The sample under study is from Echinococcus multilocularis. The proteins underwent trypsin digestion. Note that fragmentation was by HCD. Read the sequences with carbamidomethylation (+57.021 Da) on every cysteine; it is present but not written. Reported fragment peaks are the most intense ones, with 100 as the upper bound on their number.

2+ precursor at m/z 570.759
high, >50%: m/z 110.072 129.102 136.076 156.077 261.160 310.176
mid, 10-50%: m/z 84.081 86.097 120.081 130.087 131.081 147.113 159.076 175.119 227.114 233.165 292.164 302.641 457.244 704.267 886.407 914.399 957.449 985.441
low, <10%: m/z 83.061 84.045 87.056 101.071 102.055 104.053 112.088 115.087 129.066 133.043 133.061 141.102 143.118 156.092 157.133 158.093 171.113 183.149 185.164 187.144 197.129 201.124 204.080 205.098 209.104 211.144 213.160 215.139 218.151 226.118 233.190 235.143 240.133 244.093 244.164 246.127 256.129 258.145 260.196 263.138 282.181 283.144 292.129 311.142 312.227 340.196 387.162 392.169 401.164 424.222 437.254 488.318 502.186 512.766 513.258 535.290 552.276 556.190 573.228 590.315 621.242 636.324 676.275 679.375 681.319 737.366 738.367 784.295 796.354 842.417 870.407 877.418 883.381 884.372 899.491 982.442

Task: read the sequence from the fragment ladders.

Precursor record: m/z 570.759 | charge 2+ | neutral mass 1139.503 Da.

y ladder, read from the C-terminal end, beginning with water plus a proton (19.018):
y1 175.119: +156.101 = R
y3 437.254: +262.135 = a gap that could be V + Y
y4 552.276: +115.022 = D
y5 681.319: +129.043 = E
y6 796.354: +115.035 = D
y7 883.381: +87.027 = S
y8 982.442: +99.061 = V
Final y -> MH+: 158.07 = a gap that could be A + S, or G + T

Stepping through the b ions from the N-terminus, beginning from a proton (1.007):
b2 159.076: +158.069 = a gap that could be A + S, or G + T
b3 258.145: +99.069 = V
b ion 704.267: +446.122 = a stretch that the mass alone does not identify
How far from the last b ion to MH+ minus water? 418.23 = a stretch that the mass alone does not identify

Partial sequence: [gap 158.069]VSDED[gap 262.135]R.

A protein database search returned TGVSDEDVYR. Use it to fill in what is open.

158.069: TG, 158.069 by calculation
262.135: VY, 262.132 by calculation
Calculated mass 1139.509 Da; observed 1139.503 Da.

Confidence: good
Interpreted peaks:
84.045  imm(E-H2O)
102.055  imm(E)
112.088  imm(R-NH3)
131.081  a2
136.076  imm(Y)
158.093  y1-NH3
159.076  b2
175.119  y1
240.133  b3-H2O
258.145  b3
437.254  y3
552.276  y4
676.275  a7
681.319  y5
704.267  b7
796.354  y6
883.381  y7
982.442  y8